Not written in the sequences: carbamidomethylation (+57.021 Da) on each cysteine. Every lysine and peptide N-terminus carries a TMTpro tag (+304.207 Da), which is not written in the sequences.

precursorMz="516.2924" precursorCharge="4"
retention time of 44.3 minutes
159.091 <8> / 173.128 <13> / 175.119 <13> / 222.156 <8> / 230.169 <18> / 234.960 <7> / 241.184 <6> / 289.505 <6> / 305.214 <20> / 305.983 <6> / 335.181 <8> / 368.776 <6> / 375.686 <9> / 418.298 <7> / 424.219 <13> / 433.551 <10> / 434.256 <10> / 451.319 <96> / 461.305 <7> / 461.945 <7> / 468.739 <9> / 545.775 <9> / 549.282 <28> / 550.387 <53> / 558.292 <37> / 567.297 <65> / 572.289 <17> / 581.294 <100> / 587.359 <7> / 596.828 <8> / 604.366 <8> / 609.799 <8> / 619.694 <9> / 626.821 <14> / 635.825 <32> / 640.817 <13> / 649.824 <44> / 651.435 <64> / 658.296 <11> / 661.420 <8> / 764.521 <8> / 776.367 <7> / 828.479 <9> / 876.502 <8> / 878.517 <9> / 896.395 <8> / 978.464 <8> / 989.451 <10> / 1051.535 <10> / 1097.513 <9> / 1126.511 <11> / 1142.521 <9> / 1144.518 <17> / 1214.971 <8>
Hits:
* EDSQRP(+15.99)GAHLTVK, 0.50
* something else, 0.50
Assigned peaks:
451.32 → y1
550.39 → y2
651.44 → y3
764.52 → y4
434.26 → b1
549.28 → b2
545.78 → b7++
581.29 → b8++
649.82 → b9++
433.55 → b9+++
572.29 → b8-H2O++
640.82 → b9-H2O++
305.21 → cleaved tag

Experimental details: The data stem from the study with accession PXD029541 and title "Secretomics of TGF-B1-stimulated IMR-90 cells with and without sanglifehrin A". The sample material stems from Homo sapiens. The study asks whether the natural product sanglifehrin A, which targets the collagen chaperone cyclophilin B, reduces collagen secretion by activated myofibroblasts. The secreted proteins of TGF-beta1-stimulated IMR-90 lung fibroblasts, with and without sanglifehrin A, were profiled by TMT-labelled quantitative proteomics. Each run holds a fraction of one multiplexed pool. Sample details: strain: IMR-90; material: lung fibroblast culture supernatant (secretome); method: TMT multiplexed, Orbitrap Fusion Lumos; extract: tryptic peptides. Proteins were digested with trypsin.